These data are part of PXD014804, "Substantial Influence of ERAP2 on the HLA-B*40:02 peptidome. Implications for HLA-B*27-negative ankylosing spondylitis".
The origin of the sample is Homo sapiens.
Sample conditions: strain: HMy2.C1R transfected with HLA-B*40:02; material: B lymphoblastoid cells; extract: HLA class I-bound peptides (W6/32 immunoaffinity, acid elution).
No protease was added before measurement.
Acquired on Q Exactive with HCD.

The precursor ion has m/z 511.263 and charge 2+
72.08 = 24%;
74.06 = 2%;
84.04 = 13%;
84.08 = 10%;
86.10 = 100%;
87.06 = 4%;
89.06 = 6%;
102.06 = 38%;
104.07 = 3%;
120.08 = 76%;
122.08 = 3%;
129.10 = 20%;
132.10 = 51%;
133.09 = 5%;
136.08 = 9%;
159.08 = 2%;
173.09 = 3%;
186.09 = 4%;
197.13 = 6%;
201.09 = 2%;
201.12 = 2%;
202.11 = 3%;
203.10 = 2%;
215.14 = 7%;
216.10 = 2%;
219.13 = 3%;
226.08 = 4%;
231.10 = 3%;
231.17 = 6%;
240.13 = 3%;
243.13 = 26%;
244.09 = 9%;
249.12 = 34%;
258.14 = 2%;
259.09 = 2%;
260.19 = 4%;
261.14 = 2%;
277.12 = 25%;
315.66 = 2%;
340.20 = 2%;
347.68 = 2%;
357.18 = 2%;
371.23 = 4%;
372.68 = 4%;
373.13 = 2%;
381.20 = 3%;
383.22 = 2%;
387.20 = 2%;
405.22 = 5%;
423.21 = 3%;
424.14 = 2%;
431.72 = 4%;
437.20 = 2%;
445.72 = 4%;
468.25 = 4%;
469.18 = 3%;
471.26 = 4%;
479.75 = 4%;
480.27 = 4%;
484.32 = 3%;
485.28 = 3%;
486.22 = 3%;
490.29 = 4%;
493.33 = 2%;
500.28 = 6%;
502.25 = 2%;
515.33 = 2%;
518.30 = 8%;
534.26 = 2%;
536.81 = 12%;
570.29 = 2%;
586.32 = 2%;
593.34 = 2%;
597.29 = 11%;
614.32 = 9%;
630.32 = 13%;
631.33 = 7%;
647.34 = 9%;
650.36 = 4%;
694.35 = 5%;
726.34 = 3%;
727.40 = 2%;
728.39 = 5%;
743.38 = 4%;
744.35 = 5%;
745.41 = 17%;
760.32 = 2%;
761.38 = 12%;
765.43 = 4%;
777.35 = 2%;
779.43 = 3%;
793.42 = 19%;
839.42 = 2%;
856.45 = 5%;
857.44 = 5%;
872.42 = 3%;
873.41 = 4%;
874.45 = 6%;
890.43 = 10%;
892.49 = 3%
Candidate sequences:
1. FEKIENEL (0.99)
Modified residues: none | Calculated mass: 1020.5128 Da | Bonds covered: 7 of 7 | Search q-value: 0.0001 | From protein: V-type proton ATPase 116 kDa subunit a 1 (ATP6V0A1, Q93050) | Location: 101-108 | Measured neutral mass: 1020.511 Da | Residues the ladder does not order: none
Interpreted peaks: y1 at 132.10 | y2 at 261.14 | y6 at 745.41 | y7 at 874.45 | b2 at 277.12 | b3 at 405.22 | b4 at 518.30 | b5 at 647.34 | b6 at 761.38 | b6++ at 381.20 | b7 at 890.43 | b7++ at 445.72 | y2-H2O at 243.13 | y3-H2O at 357.18 | y4-H2O at 486.22 | y6-H2O at 727.40 | y6-NH3 at 728.39 | y7-H2O at 856.45 | b3-H2O at 387.20 | b4-H2O at 500.28 | b5-NH3 at 630.32 | b5-NH3++ at 315.66 | b6-H2O at 743.38 | b6-NH3 at 744.35 | b6-NH3++ at 372.68 | b7-H2O at 872.42 | b7-NH3 at 873.41 | b7-NH3++ at 437.20 | a2 at 249.12 | p-H2O++ at 502.25 | int. EN-CO at 216.10 | int. EN-H2O at 226.08 | int. EK-H2O at 240.13 | int. EN at 244.09 | int. EK at 258.14 | int. EKI at 371.23 | int. ENE at 373.13 | Imm-E-H2O at 84.04 | Imm-K-NH3 at 84.08 | Imm-L/I at 86.10 | Imm-N at 87.06 | Imm-E at 102.06 | Imm-F at 120.08